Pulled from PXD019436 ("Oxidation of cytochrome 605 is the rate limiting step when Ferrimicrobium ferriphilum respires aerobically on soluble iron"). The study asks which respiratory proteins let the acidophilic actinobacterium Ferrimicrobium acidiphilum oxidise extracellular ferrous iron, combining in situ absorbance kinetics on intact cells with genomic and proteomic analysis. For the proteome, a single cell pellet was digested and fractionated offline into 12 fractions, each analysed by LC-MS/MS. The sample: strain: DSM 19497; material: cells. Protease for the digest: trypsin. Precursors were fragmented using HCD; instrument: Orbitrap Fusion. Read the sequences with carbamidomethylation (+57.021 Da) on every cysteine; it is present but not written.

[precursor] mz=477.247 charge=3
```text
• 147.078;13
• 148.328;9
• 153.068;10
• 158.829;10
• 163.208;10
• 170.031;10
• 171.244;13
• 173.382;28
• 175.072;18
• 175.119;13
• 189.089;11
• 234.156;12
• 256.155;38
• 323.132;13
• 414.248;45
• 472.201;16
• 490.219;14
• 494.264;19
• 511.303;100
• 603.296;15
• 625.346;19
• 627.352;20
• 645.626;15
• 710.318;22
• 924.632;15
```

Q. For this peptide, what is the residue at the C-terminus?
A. R, that is, arginine.

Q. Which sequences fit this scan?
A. {"SSSEVITTNPPAAR": "99%"}

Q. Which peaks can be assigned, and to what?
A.
| m/z | ion |
|---|---|
| 147.078 | a2 |
| 175.072 | b2 |
| 175.119 | y1 |
| 256.155 | y5^2 |
| 414.248 | y4 |
| 472.201 | b5-H2O |
| 490.219 | b5 |
| 511.303 | y5 |
| 603.296 | b6 |
| 625.346 | y6 |

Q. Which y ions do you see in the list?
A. y1, y4, y5 and y6.